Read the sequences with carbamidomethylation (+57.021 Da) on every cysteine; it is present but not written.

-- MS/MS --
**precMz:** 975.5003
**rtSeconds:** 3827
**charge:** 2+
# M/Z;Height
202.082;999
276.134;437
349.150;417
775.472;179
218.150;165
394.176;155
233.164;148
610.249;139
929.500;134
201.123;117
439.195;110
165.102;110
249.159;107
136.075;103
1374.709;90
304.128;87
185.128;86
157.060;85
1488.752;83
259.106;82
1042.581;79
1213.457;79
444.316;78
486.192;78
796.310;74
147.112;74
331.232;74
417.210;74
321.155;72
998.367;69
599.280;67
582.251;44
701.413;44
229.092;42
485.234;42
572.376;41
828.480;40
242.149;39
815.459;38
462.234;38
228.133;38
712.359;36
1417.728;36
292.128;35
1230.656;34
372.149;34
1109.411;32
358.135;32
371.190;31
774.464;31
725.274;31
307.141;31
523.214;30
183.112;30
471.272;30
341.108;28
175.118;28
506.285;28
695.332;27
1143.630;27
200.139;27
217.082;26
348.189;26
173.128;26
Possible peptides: {"SNFINGSSTINNEQLIAK": "firm, 99%"}
Modifications: none
Elemental formula: C83H136N24O30
Precursor error: +0.3 ppm
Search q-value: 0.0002
Precursor neutral mass: 1948.986 Da
Peptide ends: one end was not made by the enzyme
What each peak is: y1 +K = 147.112 | y2 +A = 218.150 | y3 +I = 331.232 | y4 +L = 444.316 | y5 +Q = 572.376 | y6 +E = 701.413 | y7 +N = 815.459 | y8 +N = 929.500 | y9 +I = 1042.581 | y10 +T = 1143.630 | y11 +S = 1230.656 | y13 +GS = 1374.709 | y14 +N = 1488.752 | b2 +SN = 202.082 | b3 +F = 349.150 | b4 +I = 462.234 | y2-H2O = 200.139 | y2-NH3 = 201.123 | a3 = 321.155 | IA internal = 185.128 | IN internal = 228.133 | NN internal = 229.092 | QL internal = 242.149 | NNE internal = 358.135 | EQL internal = 371.190 | NEQ internal = 372.149 | NEQL internal = 485.234 | NNEQ internal = 486.192

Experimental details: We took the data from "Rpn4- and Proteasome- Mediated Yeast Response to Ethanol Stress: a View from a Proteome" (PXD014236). Source organism: Saccharomyces cerevisiae. The proteins were cleaved with trypsin. The experiment used Q Exactive HF as its mass spectrometer.